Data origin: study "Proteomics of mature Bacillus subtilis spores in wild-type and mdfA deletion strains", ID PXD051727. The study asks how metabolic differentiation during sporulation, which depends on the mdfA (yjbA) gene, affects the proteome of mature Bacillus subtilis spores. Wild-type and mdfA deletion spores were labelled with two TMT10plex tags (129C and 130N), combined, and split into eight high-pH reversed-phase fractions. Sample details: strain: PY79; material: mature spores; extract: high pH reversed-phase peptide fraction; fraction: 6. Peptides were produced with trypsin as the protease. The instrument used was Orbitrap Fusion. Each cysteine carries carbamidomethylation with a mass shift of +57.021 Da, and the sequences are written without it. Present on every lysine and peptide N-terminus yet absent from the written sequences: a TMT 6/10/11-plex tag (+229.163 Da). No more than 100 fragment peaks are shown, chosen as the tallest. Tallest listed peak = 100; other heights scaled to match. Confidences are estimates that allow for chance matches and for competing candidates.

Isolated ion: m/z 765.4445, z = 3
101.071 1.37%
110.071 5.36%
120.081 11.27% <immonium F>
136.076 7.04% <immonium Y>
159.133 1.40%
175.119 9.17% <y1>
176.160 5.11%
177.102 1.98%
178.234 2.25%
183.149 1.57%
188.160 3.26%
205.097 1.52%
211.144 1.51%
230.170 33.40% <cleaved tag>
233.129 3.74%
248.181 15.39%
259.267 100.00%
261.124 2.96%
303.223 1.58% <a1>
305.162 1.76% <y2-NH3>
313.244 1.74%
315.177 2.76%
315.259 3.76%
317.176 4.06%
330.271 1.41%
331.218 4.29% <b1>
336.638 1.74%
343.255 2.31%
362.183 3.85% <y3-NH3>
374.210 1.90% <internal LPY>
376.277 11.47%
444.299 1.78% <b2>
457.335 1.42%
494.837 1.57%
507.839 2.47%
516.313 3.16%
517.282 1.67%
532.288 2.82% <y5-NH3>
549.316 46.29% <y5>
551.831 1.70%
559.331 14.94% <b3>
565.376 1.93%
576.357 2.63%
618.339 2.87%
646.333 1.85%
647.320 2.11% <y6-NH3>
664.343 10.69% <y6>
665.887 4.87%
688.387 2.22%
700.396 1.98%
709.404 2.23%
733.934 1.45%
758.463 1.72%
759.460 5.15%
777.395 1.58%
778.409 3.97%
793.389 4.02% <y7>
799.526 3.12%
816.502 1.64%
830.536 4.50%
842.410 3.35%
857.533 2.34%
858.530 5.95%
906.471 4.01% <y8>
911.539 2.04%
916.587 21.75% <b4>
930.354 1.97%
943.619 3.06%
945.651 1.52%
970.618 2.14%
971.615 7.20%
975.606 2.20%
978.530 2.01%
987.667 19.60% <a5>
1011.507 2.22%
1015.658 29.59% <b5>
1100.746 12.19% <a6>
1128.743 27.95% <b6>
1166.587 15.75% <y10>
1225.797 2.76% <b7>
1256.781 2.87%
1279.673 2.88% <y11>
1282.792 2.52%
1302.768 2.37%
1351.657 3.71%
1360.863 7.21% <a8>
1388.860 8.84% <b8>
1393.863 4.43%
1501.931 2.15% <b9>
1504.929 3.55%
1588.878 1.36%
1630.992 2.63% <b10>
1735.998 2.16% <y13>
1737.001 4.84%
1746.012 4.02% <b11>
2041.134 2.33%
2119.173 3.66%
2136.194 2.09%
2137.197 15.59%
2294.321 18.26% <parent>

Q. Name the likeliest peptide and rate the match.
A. TLDKVLPYLEN[Deamidated]GIGFR 99%

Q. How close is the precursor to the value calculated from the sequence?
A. By calculation the m/z is 765.4435, which means an error of +1.3 ppm.

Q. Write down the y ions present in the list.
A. y1, y5, y6, y7, y8, y10, y11 and y13.

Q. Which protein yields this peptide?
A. DNA-directed RNA polymerase subunit beta (rpoB, P37870), residues 314 to 329.

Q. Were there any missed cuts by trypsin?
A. n = 1; after K4.